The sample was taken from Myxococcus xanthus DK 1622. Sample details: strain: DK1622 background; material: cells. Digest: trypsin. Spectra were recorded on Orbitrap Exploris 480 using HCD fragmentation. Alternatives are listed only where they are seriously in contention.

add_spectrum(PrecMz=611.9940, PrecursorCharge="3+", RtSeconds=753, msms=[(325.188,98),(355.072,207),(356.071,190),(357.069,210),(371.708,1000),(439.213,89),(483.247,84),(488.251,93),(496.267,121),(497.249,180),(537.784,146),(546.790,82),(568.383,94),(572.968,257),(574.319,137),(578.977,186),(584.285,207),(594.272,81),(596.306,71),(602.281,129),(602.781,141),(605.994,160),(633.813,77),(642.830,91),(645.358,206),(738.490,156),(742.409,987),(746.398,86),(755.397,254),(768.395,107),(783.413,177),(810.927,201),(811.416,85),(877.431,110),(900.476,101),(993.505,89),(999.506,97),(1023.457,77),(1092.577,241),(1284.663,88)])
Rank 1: VPQPKPAESGTPAAEQVK (fairly high)
PTMs: none | Molecular formula: C80H132N22O27 | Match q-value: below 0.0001 | Species: Myxococcus xanthus | Measured neutral mass: 1832.960 Da | Order not fixed by the main ion series: P2-Q3, P4-K5, P6-S9, A14-K18
Labelled peaks: y5 574.319 | y6 645.358 | y7 742.409 | y7++ 371.708 | y9 900.476 | y13 1284.663 | y13++ 642.830 | y15++ 755.397 | y17+++ 578.977 | b3 325.188 | b10++ 496.267 | b11 1092.577 | b11++ 546.790 | y13-H2O++ 633.813 | y15-H2O++ 746.398 | y16-NH3++ 810.927 | b11-H2O++ 537.784 | precursor-H2O+++ 605.994 | internal PAAEQV 596.306